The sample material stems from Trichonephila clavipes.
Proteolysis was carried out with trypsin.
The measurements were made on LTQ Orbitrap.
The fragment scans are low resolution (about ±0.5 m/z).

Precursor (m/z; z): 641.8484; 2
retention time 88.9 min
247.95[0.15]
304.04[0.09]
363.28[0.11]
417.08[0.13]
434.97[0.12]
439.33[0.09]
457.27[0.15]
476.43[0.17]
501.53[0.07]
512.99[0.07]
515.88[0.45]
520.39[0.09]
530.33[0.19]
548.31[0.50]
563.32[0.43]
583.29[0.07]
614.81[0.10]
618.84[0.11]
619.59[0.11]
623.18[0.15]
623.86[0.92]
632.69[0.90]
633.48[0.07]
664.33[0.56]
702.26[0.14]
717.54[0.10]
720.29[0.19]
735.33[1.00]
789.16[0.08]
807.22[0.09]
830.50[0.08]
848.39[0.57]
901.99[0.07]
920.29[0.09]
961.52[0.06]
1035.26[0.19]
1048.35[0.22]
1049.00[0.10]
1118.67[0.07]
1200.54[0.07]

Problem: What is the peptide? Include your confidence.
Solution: FSSLIATSLDTK, secure

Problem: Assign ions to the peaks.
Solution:
m/z 247.95: y2
m/z 363.28: y3
m/z 476.43: y4
m/z 563.32: y5
m/z 664.33: y6
m/z 735.33: y7
m/z 848.39: y8
m/z 961.52: y9
m/z 1048.35: y10
m/z 434.97: b4
m/z 548.31: b5
m/z 720.29: b7
m/z 807.22: b8
m/z 920.29: b9
m/z 1035.26: b10
m/z 830.50: y8-H2O
m/z 515.88: y10-H2O(2+)
m/z 304.04: b3-H2O
m/z 417.08: b4-H2O
m/z 530.33: b5-H2O
m/z 702.26: b7-H2O
m/z 520.39: a5
m/z 632.69: precursor-H2O(2+)

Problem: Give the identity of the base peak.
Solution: The ion y7 accounts for m/z 735.33: the last 7 residues (ATSLDTK), charge 1+.

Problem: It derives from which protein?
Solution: Spidroin 2A variant 1 (Spidroin2A1, A0A8X7BKE3), residues 1049 to 1060.

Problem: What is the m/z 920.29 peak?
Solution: That peak, m/z 920.29, is b9: the first 9 residues (FSSLIATSL), charge 1+.

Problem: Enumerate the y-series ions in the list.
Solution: y2, y3, y4, y5, y6, y7, y8, y9 and y10.